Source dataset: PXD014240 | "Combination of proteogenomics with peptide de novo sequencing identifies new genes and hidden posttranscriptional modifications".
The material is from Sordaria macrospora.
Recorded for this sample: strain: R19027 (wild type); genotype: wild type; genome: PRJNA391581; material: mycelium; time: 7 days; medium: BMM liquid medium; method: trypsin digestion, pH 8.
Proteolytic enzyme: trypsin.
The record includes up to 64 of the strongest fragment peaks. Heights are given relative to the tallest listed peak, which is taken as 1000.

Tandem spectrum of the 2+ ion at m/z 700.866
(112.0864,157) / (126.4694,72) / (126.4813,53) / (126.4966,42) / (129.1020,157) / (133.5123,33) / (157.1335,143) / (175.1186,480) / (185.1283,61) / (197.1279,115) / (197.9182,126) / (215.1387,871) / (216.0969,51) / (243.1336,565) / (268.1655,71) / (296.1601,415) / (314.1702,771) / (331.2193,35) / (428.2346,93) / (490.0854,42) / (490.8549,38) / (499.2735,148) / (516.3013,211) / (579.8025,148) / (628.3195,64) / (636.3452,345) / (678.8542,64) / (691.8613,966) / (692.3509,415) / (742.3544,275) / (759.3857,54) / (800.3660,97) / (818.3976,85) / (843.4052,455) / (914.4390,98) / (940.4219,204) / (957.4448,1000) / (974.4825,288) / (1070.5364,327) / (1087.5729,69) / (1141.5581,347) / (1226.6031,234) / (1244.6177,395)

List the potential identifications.
1) EIAINTNEANRR 99%

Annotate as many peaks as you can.
957.44 y8-NH3
691.86 precursor-H2O++
215.14 a2
314.17 b3
243.13 b2
175.12 y1
843.41 y7-NH3
692.35 precursor-NH3++
296.16 b3-H2O
1141.56 y10-NH3
636.35 y11++
1070.54 y9-NH3
974.48 y8
742.35 y6-NH3
1226.60 b11
516.30 y4
112.09 immonium R-NH3
579.80 y10++
499.27 y4-NH3
157.13 internal IA-CO
428.23 y3-NH3
1087.57 y9
628.32 y5-NH3
185.13 internal IA
759.39 y6
216.10 internal NT
331.22 y2

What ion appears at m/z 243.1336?
Identity of m/z 243.1336: b2 - the first 2 residues (EI), charge 1+.

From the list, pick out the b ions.
b2, b3 and b11.

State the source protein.
T-complex protein 1 subunit eta (SMACR_06061, A0A8S8ZLD2), residues 142 to 153.

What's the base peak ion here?
m/z 957.4448 is y8-NH3: the last 8 residues (NTNEANRR), charge 1+ after loss of ammonia.